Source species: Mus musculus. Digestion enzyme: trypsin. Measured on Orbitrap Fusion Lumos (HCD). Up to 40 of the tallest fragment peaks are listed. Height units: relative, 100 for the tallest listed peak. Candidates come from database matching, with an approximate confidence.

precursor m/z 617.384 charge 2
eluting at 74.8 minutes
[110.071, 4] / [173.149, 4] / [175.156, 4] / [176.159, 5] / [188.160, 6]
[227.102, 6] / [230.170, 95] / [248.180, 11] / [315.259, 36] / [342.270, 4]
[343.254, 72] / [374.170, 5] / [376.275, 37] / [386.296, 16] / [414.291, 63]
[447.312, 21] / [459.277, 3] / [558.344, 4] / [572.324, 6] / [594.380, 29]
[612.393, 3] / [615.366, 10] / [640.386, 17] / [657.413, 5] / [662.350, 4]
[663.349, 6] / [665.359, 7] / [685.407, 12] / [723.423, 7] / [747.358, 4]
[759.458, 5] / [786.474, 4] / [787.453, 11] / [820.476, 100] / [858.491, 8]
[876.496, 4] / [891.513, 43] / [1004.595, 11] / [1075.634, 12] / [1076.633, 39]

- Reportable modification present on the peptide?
  Yes, as follows: a TMT 6/10/11-plex tag on the N-terminus and a TMT 6/10/11-plex tag on K7.

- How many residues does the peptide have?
  It contains 7 residues.

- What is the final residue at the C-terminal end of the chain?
  K (lysine).

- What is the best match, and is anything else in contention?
  [TMT6plex]-LAPEFAK[TMT6plex]
Confidence: 0.99

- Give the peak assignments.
  227.102 (PE internal); 230.170 (cleaved tag); 315.259 (a1); 343.254 (b1); 374.170 (PEF internal); 376.275 (y1); 386.296 (a2); 414.291 (b2); 447.312 (y2); 594.380 (y3); 612.393 (a4); 640.386 (b4); 723.423 (y4); 759.458 (a5); 787.453 (b5); 820.476 (y5); 858.491 (b6); 891.513 (y6)

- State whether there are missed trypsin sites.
  There are none.

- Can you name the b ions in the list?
  b1, b2, b4, b5 and b6.